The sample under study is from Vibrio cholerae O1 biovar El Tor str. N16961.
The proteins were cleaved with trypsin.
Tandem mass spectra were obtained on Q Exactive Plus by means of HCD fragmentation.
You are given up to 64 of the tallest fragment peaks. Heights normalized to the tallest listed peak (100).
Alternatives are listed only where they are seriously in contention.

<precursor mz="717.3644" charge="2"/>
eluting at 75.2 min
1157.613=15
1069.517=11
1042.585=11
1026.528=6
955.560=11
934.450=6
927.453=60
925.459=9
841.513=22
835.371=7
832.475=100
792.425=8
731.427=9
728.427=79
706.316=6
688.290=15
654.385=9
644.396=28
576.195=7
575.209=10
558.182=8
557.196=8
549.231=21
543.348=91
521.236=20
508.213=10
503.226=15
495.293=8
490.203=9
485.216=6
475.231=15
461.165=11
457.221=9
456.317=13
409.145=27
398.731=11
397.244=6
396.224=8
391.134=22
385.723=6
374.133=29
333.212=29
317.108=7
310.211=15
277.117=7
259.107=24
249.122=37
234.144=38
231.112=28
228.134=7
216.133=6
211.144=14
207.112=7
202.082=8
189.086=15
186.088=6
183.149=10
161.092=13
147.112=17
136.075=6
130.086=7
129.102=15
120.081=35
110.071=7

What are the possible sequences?
EFDSNIGQPIVSK (99%)

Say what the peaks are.
y1 147.112, y2 234.144, y3 333.212, y5 543.348, y7 728.427, y8 841.513, y9 955.560, y10 1042.585, y11 1157.613, b2 277.117, y1-18 129.102, y1-17 130.086, y2-18 216.133, y6-17 654.385, b2-18 259.107, b3-18 374.133, b4-18 461.165, b5-18 575.209, b5-17 576.195, b6-18 688.290, a2 249.122, int(PI-28) 183.149, int(GQ) 186.088, int(SN) 202.082, int(PI) 211.144, int(NI) 228.134, int(PIV) 310.211, int(DSN) 317.108, int(IGQP) 396.224, int(PIVS) 397.244, F immonium 120.081

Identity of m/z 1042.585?
The ion observed at m/z 1042.585 is y10. It represents the last 10 residues (SNIGQPIVSK), charge 1+.